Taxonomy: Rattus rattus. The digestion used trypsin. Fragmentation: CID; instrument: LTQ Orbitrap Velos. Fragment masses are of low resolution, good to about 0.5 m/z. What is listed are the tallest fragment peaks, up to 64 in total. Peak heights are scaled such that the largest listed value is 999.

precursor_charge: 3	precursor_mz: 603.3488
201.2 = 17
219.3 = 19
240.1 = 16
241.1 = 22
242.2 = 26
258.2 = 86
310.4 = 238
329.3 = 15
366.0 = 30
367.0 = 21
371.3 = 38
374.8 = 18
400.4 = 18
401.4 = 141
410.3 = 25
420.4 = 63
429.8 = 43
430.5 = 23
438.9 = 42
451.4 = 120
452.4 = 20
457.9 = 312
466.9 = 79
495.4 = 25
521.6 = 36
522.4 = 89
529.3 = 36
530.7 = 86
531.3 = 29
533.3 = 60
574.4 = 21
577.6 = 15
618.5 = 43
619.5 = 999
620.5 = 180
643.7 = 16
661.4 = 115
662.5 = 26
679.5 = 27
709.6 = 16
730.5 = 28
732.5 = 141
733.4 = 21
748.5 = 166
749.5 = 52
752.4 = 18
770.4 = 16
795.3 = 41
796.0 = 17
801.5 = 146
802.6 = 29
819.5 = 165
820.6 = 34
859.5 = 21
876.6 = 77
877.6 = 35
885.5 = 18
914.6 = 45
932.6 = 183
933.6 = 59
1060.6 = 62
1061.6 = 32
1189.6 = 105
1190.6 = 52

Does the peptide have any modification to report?
Yes, the peptide bears an iTRAQ 8-plex tag on the N-terminus and an iTRAQ 8-plex tag on K11.

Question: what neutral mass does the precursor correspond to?
1807.025 Da, found by subtracting 1.00728 from the m/z and multiplying the difference by 3.

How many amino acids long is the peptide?
Peptide length = 11 residues.

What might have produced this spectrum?
(itraq8)-DLQASLQEPAK(itraq8)
Chance of being right: 0.99
Close rivals: none

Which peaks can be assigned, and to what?
y3++: 310.4
b5-H2O++: 401.4
b5++: 410.3
b1: 420.4
y5-H2O++: 429.8
y5++: 438.9
y1: 451.4
y1 isotope: 452.4
b6-H2O++: 457.9
b6++: 466.9
y6++: 495.4
y2: 522.4
b7++ or y7-NH3++: 530.7
b2: 533.3
y8++: 574.4
y3: 619.5
y3 isotope: 620.5
b3: 661.4
b3 isotope: 662.5
b10++: 679.5
y4-H2O: 730.5
b4: 732.5
b4 isotope: 733.4
y4: 748.5
y4 isotope: 749.5
b5-H2O: 801.5
b5-H2O isotope: 802.6
b5: 819.5
b5 isotope: 820.6
y5-NH3: 859.5
y5: 876.6
y5 isotope: 877.6
b6-H2O: 914.6
b6: 932.6
b6 isotope: 933.6
b7: 1060.6
b7 isotope: 1061.6
b8: 1189.6
b8 isotope: 1190.6

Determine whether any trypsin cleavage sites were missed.
No site was missed.